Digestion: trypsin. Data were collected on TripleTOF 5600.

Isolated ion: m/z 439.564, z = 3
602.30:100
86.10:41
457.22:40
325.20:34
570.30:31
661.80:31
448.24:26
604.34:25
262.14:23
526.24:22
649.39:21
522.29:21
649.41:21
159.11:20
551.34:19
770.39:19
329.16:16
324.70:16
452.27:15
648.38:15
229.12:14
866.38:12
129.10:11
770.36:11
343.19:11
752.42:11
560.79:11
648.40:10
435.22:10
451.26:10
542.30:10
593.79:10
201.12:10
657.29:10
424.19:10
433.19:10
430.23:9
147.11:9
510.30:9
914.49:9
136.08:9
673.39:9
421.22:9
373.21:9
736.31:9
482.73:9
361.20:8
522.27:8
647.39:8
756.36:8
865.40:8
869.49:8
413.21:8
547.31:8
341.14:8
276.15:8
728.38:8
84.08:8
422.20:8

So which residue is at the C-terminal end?
Residue: lysine (K).

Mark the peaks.
86.10 = immonium L/I, 262.14 = y2, 343.19 = y3-H2O, 430.23 = b3, 435.22 = b7++, 448.24 = y4, 522.29 = y9++, 547.31 = y5, 593.79 = y10-NH3++, 602.30 = y10++, 604.34 = y6, 770.36 = b6

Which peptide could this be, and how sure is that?
1. LC[+57.0215]RPWGVSVDK	99%

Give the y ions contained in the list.
y2, y4, y5, y6, y9 and y10.

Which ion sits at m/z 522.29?
m/z 522.29 = y9++; the last 9 residues (RPWGVSVDK), charge 2+.